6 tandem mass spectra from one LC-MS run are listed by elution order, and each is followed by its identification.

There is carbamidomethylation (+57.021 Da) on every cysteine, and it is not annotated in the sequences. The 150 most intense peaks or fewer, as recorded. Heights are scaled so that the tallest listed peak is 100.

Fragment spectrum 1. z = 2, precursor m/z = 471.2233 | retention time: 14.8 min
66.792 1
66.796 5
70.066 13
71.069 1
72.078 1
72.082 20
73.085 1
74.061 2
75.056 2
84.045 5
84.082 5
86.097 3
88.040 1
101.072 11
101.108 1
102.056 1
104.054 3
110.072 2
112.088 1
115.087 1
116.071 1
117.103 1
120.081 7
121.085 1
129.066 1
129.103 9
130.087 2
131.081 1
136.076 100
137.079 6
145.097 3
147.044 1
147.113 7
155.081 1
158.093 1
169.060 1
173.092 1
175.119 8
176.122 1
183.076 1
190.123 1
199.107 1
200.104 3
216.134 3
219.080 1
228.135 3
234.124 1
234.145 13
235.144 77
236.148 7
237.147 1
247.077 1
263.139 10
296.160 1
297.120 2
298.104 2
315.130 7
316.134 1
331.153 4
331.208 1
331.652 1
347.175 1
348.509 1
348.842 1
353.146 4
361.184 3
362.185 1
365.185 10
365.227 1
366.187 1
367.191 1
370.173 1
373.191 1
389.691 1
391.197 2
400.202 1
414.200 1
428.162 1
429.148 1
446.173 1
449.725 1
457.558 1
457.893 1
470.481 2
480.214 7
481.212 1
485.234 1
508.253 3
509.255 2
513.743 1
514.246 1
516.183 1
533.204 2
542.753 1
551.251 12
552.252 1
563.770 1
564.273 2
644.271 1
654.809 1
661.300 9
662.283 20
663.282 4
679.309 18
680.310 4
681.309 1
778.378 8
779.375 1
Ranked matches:
1. YVQADMSK (99%)
Peak annotations: {"147.113": "y1", "234.145": "y2", "365.185": "y3", "480.214": "y4", "551.251": "y5", "679.309": "y6", "778.378": "y7", "389.691": "y7(2+)", "263.139": "b2", "391.197": "b3", "129.103": "y1-H2O", "130.087": "y1-NH3", "216.134": "y2-H2O", "347.175": "y3-H2O", "661.300": "y6-H2O", "662.283": "y6-NH3", "331.153": "y6-H2O(2+)", "373.191": "b3-H2O", "235.144": "a2", "200.104": "int. QA", "219.080": "int. MS", "228.135": "int. VQ", "247.077": "int. DM", "315.130": "int. QAD", "414.200": "int. VQAD", "446.173": "int. QADM", "72.082": "imm V", "84.045": "imm Q-NH3", "84.082": "imm K-NH3", "88.040": "imm D", "101.072": "imm Q", "101.108": "imm K", "104.054": "imm M", "136.076": "imm Y", "73.085": "imm V isotope", "137.079": "imm Y isotope", "236.148": "a2 isotope", "316.134": "int. QAD isotope", "331.652": "y6-H2O(2+) isotope", "366.187": "y3 isotope", "552.252": "y5 isotope", "663.282": "y6-NH3 isotope", "680.310": "y6 isotope", "681.309": "y6 2nd isotope", "779.375": "y7 isotope"}

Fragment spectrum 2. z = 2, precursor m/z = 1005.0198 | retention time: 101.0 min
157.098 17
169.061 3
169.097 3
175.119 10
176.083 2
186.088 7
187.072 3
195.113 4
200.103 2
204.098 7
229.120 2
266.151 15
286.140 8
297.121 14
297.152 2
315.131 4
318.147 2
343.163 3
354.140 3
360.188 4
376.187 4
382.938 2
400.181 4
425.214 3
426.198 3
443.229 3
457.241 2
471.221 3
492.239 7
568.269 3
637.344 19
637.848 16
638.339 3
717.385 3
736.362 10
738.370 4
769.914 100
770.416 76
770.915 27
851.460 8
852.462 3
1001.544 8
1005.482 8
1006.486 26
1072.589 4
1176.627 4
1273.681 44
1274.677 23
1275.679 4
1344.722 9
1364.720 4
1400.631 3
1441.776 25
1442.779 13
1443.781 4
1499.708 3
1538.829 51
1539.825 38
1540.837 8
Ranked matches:
1. GVEGQPPAPPIDLFVTTDR (99%)
Peak annotations: {"175.119": "y1", "492.239": "y4", "738.370": "y6", "851.460": "y7", "1176.627": "y10", "1273.681": "y11", "637.344": "y11(2+)", "1344.722": "y12", "1441.776": "y13", "1538.829": "y14", "769.914": "y14(2+)", "157.098": "b2", "286.140": "b3", "343.163": "b4", "471.221": "b5", "568.269": "b6", "736.362": "b8", "443.229": "a5", "169.061": "int. EG-H2O", "169.097": "int. PA", "186.088": "int. GQ", "187.072": "int. EG", "195.113": "int. PP", "229.120": "int. VE", "266.151": "int. PPA", "297.121": "int. EGQ-H2O", "315.131": "int. EGQ", "376.187": "int. DLF", "637.848": "y11(2+) isotope", "770.416": "y14(2+) isotope", "770.915": "y14(2+) 2nd isotope", "852.462": "y7 isotope", "1274.677": "y11 isotope", "1275.679": "y11 2nd isotope", "1442.779": "y13 isotope", "1443.781": "y13 2nd isotope", "1539.825": "y14 isotope", "1540.837": "y14 2nd isotope"}

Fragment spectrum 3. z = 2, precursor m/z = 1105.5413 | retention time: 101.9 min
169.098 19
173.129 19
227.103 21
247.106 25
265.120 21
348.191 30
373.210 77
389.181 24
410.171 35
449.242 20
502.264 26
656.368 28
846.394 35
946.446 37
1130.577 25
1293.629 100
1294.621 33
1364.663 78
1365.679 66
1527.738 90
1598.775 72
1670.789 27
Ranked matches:
1. YTYLAAYAYALTQEGGTPEK (90%)
Peak annotations: {"373.210": "y3", "946.446": "y9", "1130.577": "y11", "1293.629": "y12", "1364.663": "y13", "1527.738": "y14", "1598.775": "y15", "265.120": "b2", "846.394": "b7", "247.106": "b2-H2O", "410.171": "b3-H2O", "227.103": "int. PE", "348.191": "int. YLA", "449.242": "int. TYLA"}

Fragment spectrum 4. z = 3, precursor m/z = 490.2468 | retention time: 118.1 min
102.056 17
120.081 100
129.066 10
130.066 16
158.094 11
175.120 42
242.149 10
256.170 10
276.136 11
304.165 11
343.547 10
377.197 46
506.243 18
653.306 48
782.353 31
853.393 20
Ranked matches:
1. GALAGFVAEFEAMR (99%)
Peak annotations: {"175.120": "y1", "377.197": "y3", "506.243": "y4", "653.306": "y5", "782.353": "y6", "853.393": "y7", "129.066": "b2", "242.149": "b3", "158.094": "y1-NH3", "276.136": "int. AGF", "304.165": "int. GFV", "102.056": "imm E", "120.081": "imm F"}

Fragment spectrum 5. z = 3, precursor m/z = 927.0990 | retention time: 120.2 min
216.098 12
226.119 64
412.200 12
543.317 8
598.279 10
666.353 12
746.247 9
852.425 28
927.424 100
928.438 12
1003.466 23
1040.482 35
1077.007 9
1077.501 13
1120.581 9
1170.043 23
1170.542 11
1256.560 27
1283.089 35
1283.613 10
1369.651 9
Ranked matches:
1. NTPQWFAAIDHELTDGMGEYGGTIR (90%)
Peak annotations: {"666.353": "y6", "852.425": "y8", "1040.482": "y10", "1256.560": "y12", "1369.651": "y13", "1003.466": "y19(2+)", "1077.007": "y20(2+)", "1170.043": "y21(2+)", "216.098": "b2", "226.119": "int. PQ", "412.200": "int. PQW", "1077.501": "y20(2+) isotope", "1170.542": "y21(2+) isotope"}

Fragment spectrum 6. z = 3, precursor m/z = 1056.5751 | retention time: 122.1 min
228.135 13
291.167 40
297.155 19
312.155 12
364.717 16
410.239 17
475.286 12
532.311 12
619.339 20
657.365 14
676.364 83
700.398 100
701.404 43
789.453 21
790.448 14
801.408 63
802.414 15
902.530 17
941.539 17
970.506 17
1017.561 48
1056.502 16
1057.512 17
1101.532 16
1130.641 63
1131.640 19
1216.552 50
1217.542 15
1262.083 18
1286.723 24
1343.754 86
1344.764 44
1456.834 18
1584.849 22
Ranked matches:
1. LNKEGLSVETSPVSAAQLGGVIDLIGSGAISGK (90%)
Peak annotations: {"291.167": "y3", "475.286": "y5", "532.311": "y6", "619.339": "y7", "676.364": "y8", "789.453": "y9", "902.530": "y10", "1017.561": "y11", "1130.641": "y12", "1286.723": "y14", "1343.754": "y15", "1456.834": "y16", "228.135": "b2", "970.506": "b9", "1131.640": "y12 isotope", "1344.764": "y15 isotope"}

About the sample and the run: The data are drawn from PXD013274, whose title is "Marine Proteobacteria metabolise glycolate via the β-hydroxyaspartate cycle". Organism of origin: Paracoccus denitrificans PD1222. Conditions of this sample: strain: PD1222; material: cells; time: mid-exponential phase; extract: SDS lysate, tryptic peptides (SP3). The proteins were cleaved with trypsin. For these measurements the instrument was Q Exactive.